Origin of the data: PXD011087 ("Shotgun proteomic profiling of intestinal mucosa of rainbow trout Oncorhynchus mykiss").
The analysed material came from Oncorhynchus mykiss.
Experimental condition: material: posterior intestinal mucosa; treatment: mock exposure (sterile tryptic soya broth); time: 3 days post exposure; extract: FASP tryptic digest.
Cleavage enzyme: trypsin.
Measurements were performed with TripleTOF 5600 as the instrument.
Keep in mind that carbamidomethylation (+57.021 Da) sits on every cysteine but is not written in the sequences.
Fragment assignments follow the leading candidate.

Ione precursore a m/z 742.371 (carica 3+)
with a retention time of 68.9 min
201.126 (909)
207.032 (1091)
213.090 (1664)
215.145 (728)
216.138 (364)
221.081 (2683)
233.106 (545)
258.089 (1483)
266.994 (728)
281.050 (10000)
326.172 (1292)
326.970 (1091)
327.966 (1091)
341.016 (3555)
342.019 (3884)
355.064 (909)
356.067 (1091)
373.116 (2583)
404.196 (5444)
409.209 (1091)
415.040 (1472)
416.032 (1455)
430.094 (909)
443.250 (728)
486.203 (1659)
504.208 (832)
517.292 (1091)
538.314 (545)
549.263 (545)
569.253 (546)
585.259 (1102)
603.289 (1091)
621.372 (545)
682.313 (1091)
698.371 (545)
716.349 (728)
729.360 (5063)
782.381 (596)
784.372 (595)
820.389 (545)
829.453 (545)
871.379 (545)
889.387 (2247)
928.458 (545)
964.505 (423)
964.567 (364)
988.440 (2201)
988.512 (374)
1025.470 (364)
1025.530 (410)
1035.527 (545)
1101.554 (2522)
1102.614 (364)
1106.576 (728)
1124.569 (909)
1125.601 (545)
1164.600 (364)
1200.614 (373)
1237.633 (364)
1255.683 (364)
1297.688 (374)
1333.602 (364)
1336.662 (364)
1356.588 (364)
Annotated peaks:
404.20	y3+
729.36	y6+
889.39	y7+
988.44	y8+
1101.55	y9+
1200.61	y10+
1297.69	y11+
443.25	b4+
928.46	b8+
1124.57	b10+
1237.63	b11+
871.38	y7-H2O+
326.17	b3-H2O+
538.31	b5-H2O+
1106.58	b10-H2O+
373.12	internal CPD
409.21	internal PDPV
486.20	internal LCPD
Peptide call: IETVLCPDPVIVCPDLPCK
Match confidence: 90%
Bonds covered: 8 of 18
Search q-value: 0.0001
Measured neutral mass: 2224.091 Da